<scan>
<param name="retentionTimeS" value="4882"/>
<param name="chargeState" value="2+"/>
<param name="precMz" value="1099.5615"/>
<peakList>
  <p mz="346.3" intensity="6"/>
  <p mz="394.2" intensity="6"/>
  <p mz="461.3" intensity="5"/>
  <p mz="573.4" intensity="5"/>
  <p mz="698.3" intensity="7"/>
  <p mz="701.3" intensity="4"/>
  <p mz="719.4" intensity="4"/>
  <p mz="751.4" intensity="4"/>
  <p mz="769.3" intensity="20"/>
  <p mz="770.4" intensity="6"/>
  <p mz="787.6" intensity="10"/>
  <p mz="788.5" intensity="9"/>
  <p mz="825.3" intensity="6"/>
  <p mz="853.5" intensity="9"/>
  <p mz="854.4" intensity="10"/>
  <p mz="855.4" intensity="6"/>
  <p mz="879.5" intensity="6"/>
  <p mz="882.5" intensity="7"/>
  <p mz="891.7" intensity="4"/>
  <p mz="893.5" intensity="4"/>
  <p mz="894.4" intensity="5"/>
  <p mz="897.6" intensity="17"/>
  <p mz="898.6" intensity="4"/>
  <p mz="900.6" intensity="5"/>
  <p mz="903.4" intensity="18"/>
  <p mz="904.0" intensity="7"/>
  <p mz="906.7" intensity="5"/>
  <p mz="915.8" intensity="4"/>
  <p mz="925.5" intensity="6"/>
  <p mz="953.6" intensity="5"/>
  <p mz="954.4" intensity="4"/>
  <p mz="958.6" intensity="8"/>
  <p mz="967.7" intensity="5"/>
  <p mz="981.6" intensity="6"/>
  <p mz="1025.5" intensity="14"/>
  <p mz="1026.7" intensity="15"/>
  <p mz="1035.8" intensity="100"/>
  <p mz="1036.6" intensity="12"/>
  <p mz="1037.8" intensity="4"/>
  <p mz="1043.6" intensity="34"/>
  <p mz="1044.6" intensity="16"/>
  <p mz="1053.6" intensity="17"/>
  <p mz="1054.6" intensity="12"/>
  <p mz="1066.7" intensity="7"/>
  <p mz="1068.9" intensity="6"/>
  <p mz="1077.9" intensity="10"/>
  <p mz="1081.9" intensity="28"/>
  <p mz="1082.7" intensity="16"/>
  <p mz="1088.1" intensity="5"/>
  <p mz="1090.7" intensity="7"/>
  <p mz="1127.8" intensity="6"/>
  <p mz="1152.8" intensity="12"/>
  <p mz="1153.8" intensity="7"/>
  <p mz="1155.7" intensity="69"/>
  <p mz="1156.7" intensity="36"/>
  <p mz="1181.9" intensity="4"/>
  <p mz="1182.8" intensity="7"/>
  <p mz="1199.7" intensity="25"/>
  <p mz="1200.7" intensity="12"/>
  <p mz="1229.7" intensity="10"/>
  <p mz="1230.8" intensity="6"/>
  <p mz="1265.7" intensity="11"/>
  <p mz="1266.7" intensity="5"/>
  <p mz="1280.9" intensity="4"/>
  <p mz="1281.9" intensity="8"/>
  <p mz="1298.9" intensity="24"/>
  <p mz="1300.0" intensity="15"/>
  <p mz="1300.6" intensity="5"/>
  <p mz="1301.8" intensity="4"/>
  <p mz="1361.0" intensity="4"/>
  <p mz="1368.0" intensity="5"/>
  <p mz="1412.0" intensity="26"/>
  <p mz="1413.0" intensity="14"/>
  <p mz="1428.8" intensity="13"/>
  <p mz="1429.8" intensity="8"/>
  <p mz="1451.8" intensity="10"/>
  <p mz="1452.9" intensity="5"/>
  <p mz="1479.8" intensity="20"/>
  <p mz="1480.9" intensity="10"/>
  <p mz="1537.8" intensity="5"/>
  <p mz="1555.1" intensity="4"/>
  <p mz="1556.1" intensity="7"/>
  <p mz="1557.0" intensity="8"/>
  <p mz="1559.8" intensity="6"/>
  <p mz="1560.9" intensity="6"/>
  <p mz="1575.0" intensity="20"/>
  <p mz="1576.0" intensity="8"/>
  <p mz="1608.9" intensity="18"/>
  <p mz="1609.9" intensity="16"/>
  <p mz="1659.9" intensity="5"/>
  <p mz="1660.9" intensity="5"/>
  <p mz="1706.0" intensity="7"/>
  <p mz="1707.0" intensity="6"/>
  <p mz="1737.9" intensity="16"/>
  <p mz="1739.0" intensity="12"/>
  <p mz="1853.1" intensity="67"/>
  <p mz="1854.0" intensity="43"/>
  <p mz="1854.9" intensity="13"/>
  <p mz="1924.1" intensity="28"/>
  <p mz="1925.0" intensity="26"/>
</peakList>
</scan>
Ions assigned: 346.3 -> y3, 461.3 -> y4, 719.4 -> y6, 1043.6 -> y9, 1199.7 -> y10, 1298.9 -> y11, 1412.0 -> y12, 1575.0 -> y13, 1706.0 -> y14, 853.5 -> y14++, 903.4 -> y15++, 967.7 -> y16++, 394.2 -> b3, 900.6 -> b7, 1155.7 -> b9, 1479.8 -> b12, 1608.9 -> b13, 1737.9 -> b14, 1853.1 -> b15, 1924.1 -> b16, 573.4 -> y5-NH3, 1181.9 -> y10-H2O, 1182.8 -> y10-NH3, 1280.9 -> y11-H2O, 1281.9 -> y11-NH3, 1557.0 -> y13-H2O, 769.3 -> b6-H2O, 882.5 -> b7-H2O, 981.6 -> b8-H2O, 1127.8 -> a9, 1026.7 -> b17++ or y9-NH3, 1090.7 -> p-H2O++, 1044.6 -> y9 M+1, 1156.7 -> b9 M+1, 1200.7 -> y10 M+1, 1300.0 -> y11 M+1, 1413.0 -> y12 M+1, 1480.9 -> b12 M+1, 1576.0 -> y13 M+1, 1609.9 -> b13 M+1, 1707.0 -> y14 M+1, 1739.0 -> b14 M+1, 1854.0 -> b15 M+1, 1925.0 -> b16 M+1
Leading candidate: TYEVMYIVRPNIEEDAKK
P(correct): 99%
Mods: none
Elemental formula: C98H156N24O31S
Precursor error: -0.2 ppm
From protein: Small ribosomal subunit protein bS6 (rpsF, A6QE47)
Protein positions: 3-20
Organism: Staphylococcus aureus

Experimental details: Material from Staphylococcus aureus subsp. aureus str. Newman was analysed. Cleaved with trypsin. Frag. method: CID. Low-resolution MS/MS; allow 0.5 m/z on fragment masses.